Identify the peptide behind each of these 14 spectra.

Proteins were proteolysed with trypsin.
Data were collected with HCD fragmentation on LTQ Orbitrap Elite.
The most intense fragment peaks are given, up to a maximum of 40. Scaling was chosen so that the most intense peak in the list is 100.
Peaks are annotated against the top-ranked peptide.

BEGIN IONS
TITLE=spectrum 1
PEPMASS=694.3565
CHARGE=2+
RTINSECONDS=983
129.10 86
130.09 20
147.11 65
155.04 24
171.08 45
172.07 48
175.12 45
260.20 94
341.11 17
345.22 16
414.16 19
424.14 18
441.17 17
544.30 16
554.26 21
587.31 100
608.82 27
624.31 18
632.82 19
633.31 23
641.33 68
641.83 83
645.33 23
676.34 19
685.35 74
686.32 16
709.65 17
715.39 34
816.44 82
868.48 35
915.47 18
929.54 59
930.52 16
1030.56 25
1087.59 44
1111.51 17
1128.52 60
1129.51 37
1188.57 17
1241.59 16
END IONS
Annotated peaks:
y1 +K	147.11
y2 +L	260.20
y5 +PDD	587.31
y6 +K	715.39
y7 +T	816.44
y8 +I	929.54
y9 +T	1030.56
y10 +G	1087.59
y10(2+)	544.30
y11(2+) +E	608.82
b2 +GN	172.07
b11	1128.52
b12 +L	1241.59
y1-18	129.10
y1-17	130.09
b2-17	155.04
b4-17	341.11
b5-18	441.17
b6-18	554.26
b11-17	1111.51
precursor-18(2+)	685.35
Plausible peptides:
1. GNEGTITKPDDLK: almost certain

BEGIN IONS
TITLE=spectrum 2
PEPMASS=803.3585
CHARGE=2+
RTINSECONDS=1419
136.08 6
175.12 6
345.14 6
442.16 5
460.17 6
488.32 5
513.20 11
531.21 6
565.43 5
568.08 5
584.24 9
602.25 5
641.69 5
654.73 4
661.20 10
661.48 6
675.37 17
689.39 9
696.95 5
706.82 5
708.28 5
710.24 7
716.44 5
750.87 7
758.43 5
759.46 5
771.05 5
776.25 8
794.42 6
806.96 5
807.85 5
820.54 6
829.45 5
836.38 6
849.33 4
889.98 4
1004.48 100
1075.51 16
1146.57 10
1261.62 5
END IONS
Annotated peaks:
y1 +R	175.12
y8	836.38
y10 +PA	1004.48
y11 +A	1075.51
y12 +A	1146.57
b4	345.14
b5 +D	460.17
b6 +A	531.21
b7 +A	602.25
b5-18	442.16
b6-18	513.20
b7-18	584.24
Plausible peptides:
1. GTDADAAPAGGEAFEAR: highly likely

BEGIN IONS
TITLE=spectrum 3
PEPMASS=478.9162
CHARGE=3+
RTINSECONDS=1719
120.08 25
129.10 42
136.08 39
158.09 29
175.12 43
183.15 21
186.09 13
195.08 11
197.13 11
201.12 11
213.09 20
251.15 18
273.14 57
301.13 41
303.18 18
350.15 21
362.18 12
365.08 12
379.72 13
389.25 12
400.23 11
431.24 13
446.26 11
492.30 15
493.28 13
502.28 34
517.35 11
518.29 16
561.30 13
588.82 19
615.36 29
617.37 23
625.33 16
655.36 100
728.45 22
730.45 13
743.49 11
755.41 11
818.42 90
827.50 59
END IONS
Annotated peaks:
y1 +R	175.12
y3 +AG	303.18
y4 +Q	431.24
y5 +A	502.28
y6 +L	615.36
y7 +L	728.45
y11(2+)	625.33
b2 +NA	186.09
a2	158.09
immonium Y	136.08
Plausible peptides:
1. NADYDKLLAQAGR: almost certain

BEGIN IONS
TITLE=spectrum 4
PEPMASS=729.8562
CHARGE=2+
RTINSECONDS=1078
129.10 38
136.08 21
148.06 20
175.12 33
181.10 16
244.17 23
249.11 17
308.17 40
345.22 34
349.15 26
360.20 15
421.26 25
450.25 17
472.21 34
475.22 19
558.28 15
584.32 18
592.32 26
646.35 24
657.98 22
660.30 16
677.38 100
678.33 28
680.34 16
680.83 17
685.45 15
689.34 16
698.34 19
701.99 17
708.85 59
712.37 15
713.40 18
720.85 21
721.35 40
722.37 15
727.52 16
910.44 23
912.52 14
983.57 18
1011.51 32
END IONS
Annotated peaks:
y1 +R	175.12
y3 +GQ	360.20
y4 +D	475.22
y6 +NA	660.30
y8 +HL	910.44
y9 +T	1011.51
b3 +GYQ	349.15
precursor-18(2+)	720.85
precursor-17(2+)	721.35
immonium Y	136.08
Plausible peptides:
1. GYQVTHLNADGQR: almost certain

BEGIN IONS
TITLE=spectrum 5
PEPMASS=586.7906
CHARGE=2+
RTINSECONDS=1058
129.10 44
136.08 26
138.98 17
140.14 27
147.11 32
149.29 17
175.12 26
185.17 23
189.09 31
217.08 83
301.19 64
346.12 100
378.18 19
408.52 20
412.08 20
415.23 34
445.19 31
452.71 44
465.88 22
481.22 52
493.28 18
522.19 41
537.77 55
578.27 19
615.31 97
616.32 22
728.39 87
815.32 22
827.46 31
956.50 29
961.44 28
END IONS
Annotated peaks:
y1 +K	147.11
y3 +PG	301.19
y4 +N	415.23
y6 +AE	615.31
y7 +I	728.39
y8 +V	827.46
y9 +E	956.50
b2 +TD	217.08
b3 +E	346.12
b4 +V	445.19
y1-18	129.10
a2	189.09
precursor-17(2+)	578.27
Plausible peptides:
1. TDEVIAENPGK: almost certain

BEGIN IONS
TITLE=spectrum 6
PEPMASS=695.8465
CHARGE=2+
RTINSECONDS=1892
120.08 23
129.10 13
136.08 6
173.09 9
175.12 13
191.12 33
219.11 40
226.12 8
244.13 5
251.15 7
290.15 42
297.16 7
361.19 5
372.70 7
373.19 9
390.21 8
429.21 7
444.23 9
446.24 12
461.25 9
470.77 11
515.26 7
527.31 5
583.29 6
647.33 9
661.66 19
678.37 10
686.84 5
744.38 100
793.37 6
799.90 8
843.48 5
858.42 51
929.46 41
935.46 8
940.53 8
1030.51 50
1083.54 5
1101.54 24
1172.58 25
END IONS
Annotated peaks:
y1 +R	175.12
y3 +SQ	390.21
y4 +A	461.25
y5 +W	647.33
y6(2+) +P	372.70
y7 +N	858.42
y8 +A	929.46
y9 +T	1030.51
y10 +A	1101.54
y11 +A	1172.58
b2 +AF	219.11
b3 +A	290.15
b4 +A	361.19
b8	744.38
y3-17	373.19
y10-18	1083.54
b5-18	444.23
b6-18	515.26
a2	191.12
precursor-18(2+)	686.84
int AT	173.09
int AAT-18	226.12
int AAT	244.13
immonium F	120.08
Plausible peptides:
1. AFAATANPWASQR: almost certain

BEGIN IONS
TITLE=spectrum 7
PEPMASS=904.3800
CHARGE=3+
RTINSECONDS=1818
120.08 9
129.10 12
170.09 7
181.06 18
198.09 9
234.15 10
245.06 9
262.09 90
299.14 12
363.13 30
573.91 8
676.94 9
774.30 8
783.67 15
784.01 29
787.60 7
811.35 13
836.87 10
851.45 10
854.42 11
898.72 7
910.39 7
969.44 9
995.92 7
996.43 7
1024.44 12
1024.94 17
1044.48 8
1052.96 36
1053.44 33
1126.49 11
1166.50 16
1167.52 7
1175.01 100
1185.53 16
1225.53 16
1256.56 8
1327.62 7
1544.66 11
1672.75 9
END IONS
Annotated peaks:
y2 +SK	234.15
y8	854.42
y9 +D	969.44
y11 +TD	1185.53
y12 +A	1256.56
y13 +A	1327.62
y15 +GC(+57.02)	1544.66
y17(2+) +GA	836.87
y18(2+) +F	910.39
y20(2+) +GN	995.92
y21(2+) +G	1024.44
y22(2+) +G	1052.96
y23(2+) +F	1126.49
y24(2+) +P	1175.01
y24(3+)	783.67
y25(2+) +T	1225.53
b2 +NM(+15.99)	262.09
b3 +T	363.13
y1-18	129.10
y11-18	1167.52
y24-17(2+)	1166.50
b2-64	198.09
b2-17	245.06
b3-64	299.14
immonium F	120.08
y24(3+) iso1	784.01
y21(2+) iso1	1024.94
Plausible peptides:
1. NM(+15.99)TPFGGGNFGAGC(+57.02)AATDDKC(+57.02)GGFASK: almost certain

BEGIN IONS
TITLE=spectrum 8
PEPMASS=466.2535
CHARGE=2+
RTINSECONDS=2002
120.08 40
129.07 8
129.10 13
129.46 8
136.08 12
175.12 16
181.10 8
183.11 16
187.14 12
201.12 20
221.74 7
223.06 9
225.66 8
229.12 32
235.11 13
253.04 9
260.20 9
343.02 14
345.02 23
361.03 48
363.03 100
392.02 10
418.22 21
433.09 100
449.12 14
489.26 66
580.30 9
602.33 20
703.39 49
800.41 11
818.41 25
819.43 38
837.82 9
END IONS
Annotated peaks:
y1 +R	175.12
y3 +GW	418.22
y4 +A	489.26
y5 +L	602.33
y6 +T	703.39
y7 +D	818.41
b2 +LD	229.12
y7-18	800.41
a2	201.12
Plausible peptides:
1. LDTLAGWR: almost certain

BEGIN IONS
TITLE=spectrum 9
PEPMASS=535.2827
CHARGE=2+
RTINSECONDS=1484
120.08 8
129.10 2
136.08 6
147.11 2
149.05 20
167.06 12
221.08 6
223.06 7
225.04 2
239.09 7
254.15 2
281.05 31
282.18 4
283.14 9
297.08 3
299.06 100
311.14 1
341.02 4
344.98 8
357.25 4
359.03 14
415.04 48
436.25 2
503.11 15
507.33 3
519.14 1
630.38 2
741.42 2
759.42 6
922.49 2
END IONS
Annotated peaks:
y1 +K	147.11
y3 +PI	357.25
y6 +TAT	630.38
y7 +E	759.42
y8 +Y	922.49
b2 +FY	311.14
y1-18	129.10
y7-18	741.42
a2	283.14
immonium F	120.08
immonium Y	136.08
Plausible peptides:
1. FYETATPIK: highly likely

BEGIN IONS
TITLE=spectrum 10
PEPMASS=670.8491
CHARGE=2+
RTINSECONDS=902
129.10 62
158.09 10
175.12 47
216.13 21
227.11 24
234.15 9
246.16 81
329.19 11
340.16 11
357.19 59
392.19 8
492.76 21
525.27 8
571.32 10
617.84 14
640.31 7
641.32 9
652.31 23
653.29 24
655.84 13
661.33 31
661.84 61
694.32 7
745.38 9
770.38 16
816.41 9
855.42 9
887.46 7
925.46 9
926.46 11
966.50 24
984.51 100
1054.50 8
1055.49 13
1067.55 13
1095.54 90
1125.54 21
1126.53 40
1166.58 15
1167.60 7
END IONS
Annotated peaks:
y1 +R	175.12
y2 +A	246.16
y5 +PVE	571.32
y7 +SS	745.38
y8 +A	816.41
y9 +A	887.46
y10 +P	984.51
y10(2+)	492.76
b3 +(+42.01)-ASR	357.19
b8	770.38
b10 +PV	966.50
b11 +E	1095.54
b12 +A	1166.58
y1-17	158.09
y6-17	641.32
b3-17	340.16
a3	329.19
a11	1067.55
precursor-18(2+)	661.84
Plausible peptides:
1. (+42.01)-ASRPAASSPVEAR: almost certain

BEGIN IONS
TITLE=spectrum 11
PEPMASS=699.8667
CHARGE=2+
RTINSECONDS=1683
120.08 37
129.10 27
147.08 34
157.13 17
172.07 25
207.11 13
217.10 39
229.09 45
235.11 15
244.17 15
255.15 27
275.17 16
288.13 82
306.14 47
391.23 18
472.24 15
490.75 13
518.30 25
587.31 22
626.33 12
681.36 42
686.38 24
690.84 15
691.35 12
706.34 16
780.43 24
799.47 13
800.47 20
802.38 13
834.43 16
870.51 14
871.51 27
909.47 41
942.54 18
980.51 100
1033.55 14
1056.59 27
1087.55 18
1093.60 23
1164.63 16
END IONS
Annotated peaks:
y1 +Q	147.08
y2 +K	275.17
y4 +KD	518.30
y5 +Y	681.36
y6 +V	780.43
y7 +E	909.47
y8 +A	980.51
y8(2+)	490.75
y9 +I	1093.60
y10 +A	1164.63
y11(2+) +S	626.33
b2 +FS	235.11
b3 +A	306.14
b2-18	217.10
b3-18	288.13
a2	207.11
precursor-17(2+)	691.35
int VYK	391.23
immonium F	120.08
Plausible peptides:
1. FSAIAEVYKDKQ: almost certain

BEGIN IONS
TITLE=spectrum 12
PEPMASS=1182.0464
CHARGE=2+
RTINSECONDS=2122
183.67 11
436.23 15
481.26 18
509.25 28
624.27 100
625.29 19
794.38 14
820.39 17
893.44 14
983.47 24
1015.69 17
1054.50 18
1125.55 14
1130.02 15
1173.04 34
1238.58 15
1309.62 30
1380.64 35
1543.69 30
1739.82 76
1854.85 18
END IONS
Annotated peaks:
y3 +FNR	436.23
y7	794.38
y8 +V	893.44
y11 +AC(+57.02)N	1238.58
y12 +A	1309.62
y13 +A	1380.64
y14 +Y	1543.69
y16 +PV	1739.82
y17 +D	1854.85
b6	509.25
b7 +D	624.27
b9 +PV	820.39
b10 +Y	983.47
b11 +A	1054.50
b12 +A	1125.55
a6	481.26
precursor-18(2+)	1173.04
Plausible peptides:
1. VSAGGHDPVYAAAC(+57.02)NVATADFNR: highly likely

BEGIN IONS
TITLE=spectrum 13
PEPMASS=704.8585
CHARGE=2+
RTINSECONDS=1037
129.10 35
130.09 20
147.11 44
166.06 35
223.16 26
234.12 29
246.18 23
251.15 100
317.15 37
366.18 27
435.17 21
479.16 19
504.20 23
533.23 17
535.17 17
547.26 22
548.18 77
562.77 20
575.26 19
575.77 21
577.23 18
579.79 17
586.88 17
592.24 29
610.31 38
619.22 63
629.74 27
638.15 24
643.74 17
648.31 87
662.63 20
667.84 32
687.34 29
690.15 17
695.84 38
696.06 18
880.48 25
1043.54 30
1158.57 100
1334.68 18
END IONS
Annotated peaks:
y1 +K	147.11
y2 +V	246.18
y7	880.48
y8 +Y	1043.54
y9 +D	1158.57
y9(2+)	579.79
b2 +LH	251.15
b3 +D	366.18
y1-18	129.10
y1-17	130.09
a2	223.16
Plausible peptides:
1. LHDYYKDEVVK: almost certain

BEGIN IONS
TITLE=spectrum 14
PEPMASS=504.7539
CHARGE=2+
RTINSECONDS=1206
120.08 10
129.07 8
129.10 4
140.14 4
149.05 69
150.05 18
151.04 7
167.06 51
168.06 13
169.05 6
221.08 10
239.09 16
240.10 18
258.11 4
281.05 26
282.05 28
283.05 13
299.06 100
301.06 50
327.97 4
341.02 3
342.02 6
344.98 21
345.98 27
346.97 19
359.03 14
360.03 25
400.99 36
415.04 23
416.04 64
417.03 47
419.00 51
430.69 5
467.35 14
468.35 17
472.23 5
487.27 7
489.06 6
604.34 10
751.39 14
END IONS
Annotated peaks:
y6	604.34
y7 +F	751.39
b2 +EQ	258.11
y1-18	129.10
b2-18	240.10
immonium F	120.08
Plausible peptides:
1. EQFTDAAVK: highly likely